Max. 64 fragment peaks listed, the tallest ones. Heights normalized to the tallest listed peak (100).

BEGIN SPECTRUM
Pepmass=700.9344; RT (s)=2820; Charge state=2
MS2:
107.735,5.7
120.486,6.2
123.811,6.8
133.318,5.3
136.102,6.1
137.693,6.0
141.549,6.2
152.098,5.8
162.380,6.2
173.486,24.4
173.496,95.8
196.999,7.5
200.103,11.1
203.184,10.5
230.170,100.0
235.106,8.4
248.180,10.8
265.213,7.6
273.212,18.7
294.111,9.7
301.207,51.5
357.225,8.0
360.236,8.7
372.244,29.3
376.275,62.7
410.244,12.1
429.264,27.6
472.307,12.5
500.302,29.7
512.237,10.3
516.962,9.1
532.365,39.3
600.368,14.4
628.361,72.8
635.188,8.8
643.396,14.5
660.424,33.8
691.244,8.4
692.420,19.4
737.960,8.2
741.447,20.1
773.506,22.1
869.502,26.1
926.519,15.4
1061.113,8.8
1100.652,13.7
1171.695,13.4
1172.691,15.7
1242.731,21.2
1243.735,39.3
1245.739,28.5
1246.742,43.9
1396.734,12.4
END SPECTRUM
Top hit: [TMT6plex]-AAGAQIQGVK[TMT6plex]
Match confidence: 99%
Modified residues: a TMT 6/10/11-plex tag on the N-terminus and a TMT 6/10/11-plex tag on K10
Molecular formula: C56[13C]8H111N15[15N]2O17
Error: -0.7 ppm
Intensity explained: 57%
Cleavages seen: 9 of 9
Residues the ladder does not order: none
Ions assigned: 200.103 int. AQ | 230.170 intact tag | 273.212 a1+ | 301.207 b1+ | 372.244 b2+ | 376.275 y1+ | 429.264 b3+ | 472.307 a4+ | 500.302 b4+ | 532.365 y3+ | 600.368 a5+ | 628.361 b5+ | 643.396 y4-NH3+ | 660.424 y4+ | 692.420 parent-NH3++ | 741.447 b6+ | 773.506 y5+ | 869.502 b7+ | 926.519 b8+ | 1100.652 y9+

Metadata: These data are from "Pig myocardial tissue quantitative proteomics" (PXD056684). The material is from Sus scrofa domesticus. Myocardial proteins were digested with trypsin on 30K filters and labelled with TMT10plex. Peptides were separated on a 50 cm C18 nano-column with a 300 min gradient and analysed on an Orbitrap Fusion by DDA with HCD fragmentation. Recorded for this sample: strain: Large White; material: myocardial tissue. Proteins were subjected to digestion with trypsin. Measured on Orbitrap Fusion (HCD).